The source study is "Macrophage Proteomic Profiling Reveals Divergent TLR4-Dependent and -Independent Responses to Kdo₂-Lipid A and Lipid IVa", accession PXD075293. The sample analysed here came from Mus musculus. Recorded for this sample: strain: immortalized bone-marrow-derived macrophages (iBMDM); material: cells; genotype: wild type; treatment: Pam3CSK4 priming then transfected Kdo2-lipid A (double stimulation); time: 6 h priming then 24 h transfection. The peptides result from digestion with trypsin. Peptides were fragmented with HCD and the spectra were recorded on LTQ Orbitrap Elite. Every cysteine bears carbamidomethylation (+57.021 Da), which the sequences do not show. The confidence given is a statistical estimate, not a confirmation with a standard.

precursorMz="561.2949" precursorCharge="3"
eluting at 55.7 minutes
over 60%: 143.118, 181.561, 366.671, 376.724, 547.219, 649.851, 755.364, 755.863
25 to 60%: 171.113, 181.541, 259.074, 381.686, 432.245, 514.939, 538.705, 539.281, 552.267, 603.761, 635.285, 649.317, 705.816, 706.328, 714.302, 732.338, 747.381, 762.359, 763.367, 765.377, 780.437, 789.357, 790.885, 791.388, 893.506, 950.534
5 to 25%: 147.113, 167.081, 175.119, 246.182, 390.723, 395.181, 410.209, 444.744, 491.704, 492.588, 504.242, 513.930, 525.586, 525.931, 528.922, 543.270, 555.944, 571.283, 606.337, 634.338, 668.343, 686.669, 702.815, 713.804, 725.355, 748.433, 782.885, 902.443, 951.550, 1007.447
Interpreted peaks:
175.12	y1
635.29	y5
732.34	y6
366.67	y6 2+
789.36	y7
395.18	y7 2+
902.44	y8
780.44	b7
390.72	b7 2+
893.51	b8
950.53	b9
571.28	y5-CH4SO
725.36	y7-CH4SO
782.89	y14-H2O 2+
Candidate peptides:
#1 VGERQPLLGPPESM[Oxidation]R (fairly high, 90%)
Modified residues: oxidation on M14
Elemental formula: C71H120N22O23S
Calculated mass: 1680.8617 Da
Matched intensity: 22%
Cleavages seen: 5 of 14
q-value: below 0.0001
Species: Mus musculus
Measured neutral mass: 1680.863 Da